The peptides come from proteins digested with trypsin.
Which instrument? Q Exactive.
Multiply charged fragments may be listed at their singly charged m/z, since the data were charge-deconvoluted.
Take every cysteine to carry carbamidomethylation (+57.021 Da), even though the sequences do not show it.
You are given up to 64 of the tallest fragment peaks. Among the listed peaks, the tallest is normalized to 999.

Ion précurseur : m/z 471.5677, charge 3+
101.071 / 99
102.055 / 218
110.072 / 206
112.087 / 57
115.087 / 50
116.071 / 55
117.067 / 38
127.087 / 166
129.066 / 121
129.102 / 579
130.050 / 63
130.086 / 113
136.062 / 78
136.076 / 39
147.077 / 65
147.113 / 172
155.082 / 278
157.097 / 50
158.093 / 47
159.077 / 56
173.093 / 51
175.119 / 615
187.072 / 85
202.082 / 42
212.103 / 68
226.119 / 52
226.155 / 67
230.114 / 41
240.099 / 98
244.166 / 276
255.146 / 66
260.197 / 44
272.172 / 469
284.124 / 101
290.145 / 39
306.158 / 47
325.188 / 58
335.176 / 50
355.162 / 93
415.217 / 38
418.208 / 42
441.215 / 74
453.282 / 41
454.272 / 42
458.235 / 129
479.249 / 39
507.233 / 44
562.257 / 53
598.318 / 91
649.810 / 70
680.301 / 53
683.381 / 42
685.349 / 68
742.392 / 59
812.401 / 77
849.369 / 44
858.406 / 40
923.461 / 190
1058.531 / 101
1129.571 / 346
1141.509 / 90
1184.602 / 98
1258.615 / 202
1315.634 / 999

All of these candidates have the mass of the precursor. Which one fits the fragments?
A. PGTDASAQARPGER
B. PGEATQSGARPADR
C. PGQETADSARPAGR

Chosen: B (PGEATQSGARPADR).

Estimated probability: 99%
What each peak is:
ion	m/z
Imm-Q	101.071
Imm-E	102.055
Imm-R-NH3	112.087
a2	127.087
internal GA	129.066
b2	155.082
y1-NH3	158.093
internal GE-CO	159.077
internal AT	173.093
y1	175.119
internal GE	187.072
internal TQ-H2O	212.103
internal TQ	230.114
b3	284.124
y2	290.145
b4	355.162
y8++	415.217
y4-NH3	441.215
y4	458.235
y9++	479.249
y13-NH3++	649.810
y7	742.392
y8-NH3	812.401
y10	1058.531
y11	1129.571
y12	1258.615
y13	1315.634